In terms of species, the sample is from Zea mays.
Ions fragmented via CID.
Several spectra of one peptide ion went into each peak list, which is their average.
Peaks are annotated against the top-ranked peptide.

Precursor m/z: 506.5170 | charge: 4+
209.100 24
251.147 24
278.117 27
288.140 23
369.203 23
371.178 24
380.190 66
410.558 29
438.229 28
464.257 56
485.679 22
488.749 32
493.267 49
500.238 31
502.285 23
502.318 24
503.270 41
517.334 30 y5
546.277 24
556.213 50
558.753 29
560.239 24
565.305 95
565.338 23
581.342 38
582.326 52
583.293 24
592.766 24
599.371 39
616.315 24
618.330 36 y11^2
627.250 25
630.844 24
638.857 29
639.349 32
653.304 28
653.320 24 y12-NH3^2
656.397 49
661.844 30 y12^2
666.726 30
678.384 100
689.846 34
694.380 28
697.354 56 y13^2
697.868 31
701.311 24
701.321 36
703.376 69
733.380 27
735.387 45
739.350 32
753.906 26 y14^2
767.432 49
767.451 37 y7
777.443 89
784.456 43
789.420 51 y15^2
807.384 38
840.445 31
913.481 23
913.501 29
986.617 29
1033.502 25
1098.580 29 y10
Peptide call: MVNTALASHMAEIHAVSIK (0.90)
Modified residues: none
Calculated monoisotopic mass: 2022.0391 Da